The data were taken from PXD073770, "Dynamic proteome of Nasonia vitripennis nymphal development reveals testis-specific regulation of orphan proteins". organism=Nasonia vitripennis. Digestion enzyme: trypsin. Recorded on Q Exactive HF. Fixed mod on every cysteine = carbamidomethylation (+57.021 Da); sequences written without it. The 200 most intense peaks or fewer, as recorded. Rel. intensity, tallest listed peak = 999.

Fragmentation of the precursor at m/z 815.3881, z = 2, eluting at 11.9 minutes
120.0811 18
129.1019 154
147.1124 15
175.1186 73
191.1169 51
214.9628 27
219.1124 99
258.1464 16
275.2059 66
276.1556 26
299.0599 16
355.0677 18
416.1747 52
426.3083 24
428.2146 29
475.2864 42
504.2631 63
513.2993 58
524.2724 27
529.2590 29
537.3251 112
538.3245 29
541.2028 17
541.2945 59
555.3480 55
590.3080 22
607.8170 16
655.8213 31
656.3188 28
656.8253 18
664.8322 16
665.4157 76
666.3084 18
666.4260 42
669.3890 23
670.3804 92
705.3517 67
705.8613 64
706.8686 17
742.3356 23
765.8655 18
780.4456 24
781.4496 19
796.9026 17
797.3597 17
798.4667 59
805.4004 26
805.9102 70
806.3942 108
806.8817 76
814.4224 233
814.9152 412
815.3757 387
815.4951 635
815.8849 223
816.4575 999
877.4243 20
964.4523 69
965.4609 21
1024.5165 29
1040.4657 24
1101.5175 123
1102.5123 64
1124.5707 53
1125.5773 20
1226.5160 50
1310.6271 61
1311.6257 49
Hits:
1) VSDNIHSTADDAKEK (firm, 99%)
Modifications: none
Chemical formula: C66H108N20O28
Monoisotopic mass: 1628.7642 Da
Error: -1.6 ppm
Explained intensity: 22%
Backbone bonds with an ion: 12 of 14
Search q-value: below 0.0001
Observed mass: 1628.762 Da
Marked peaks:
y1-H2O	129.1019
y1	147.1124
y2-H2O	258.1464
y2	276.1556
b4	416.1747
y4	475.2864
b5	529.2590
y5	590.3080
y12-H2O++	655.8213
y12-H2O++ 13C	656.3188
y12-H2O++ 13C2	656.8253
y12++	664.8322
b6	666.3084
y6	705.3517
b14++	742.3356
y14++	765.8655
prec-H2O++	806.3942
prec-NH3++	806.8817
y8	877.4243
y9	964.4523
y9 13C	965.4609
b10	1040.4657
y10	1101.5175
y10 13C	1102.5123
b12	1226.5160
y12-H2O	1310.6271
y12-H2O 13C	1311.6257